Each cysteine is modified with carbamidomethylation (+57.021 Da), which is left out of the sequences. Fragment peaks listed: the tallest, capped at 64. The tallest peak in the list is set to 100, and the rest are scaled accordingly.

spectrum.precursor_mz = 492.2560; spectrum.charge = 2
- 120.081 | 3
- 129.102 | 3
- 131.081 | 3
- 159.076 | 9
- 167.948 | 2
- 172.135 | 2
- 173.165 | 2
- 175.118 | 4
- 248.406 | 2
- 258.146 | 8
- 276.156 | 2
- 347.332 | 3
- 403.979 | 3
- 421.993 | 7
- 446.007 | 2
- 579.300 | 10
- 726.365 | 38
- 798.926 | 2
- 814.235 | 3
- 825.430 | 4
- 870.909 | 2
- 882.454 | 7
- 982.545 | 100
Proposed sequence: TGVFTTTEK (confident)
Modified residues: none
Elemental formula: C43H70N10O16
Mass error: +0.3 ppm
Bonds covered: 5 of 8
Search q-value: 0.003
Cleavage: one end was not made by the enzyme
Stretches of unproven order: E8-K9
Peak annotations:
- 120.081 | 3 [F immonium]
- 129.102 | 3 [y1-H2O]
- 131.081 | 3 [a2]
- 159.076 | 9 [b2]
- 167.948 | 2 [unassigned]
- 172.135 | 2 [unassigned]
- 173.165 | 2 [unassigned]
- 175.118 | 4 [unassigned]
- 248.406 | 2 [unassigned]
- 258.146 | 8 [b3]
- 276.156 | 2 [y2]
- 347.332 | 3 [unassigned]
- 403.979 | 3 [unassigned]
- 421.993 | 7 [unassigned]
- 446.007 | 2 [unassigned]
- 579.300 | 10 [y5]
- 726.365 | 38 [y6]
- 798.926 | 2 [unassigned]
- 814.235 | 3 [unassigned]
- 825.430 | 4 [y7]
- 870.909 | 2 [unassigned]
- 882.454 | 7 [y8]
- 982.545 | 100 [unassigned]

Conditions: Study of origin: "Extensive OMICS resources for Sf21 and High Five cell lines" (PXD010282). Species in the dataset: Spodoptera frugiperda and Trichoplusia ni. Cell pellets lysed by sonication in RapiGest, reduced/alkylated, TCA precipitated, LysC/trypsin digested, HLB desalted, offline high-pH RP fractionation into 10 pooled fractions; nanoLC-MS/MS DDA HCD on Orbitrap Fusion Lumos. Recorded for this sample: strain: High Five; material: cells; extract: tryptic peptides, high pH reversed-phase prefractionated; method: MaxQuant Andromeda peak list, HCD FTMS. Digest: trypsin. Note that fragments of known charge are reported as if singly charged.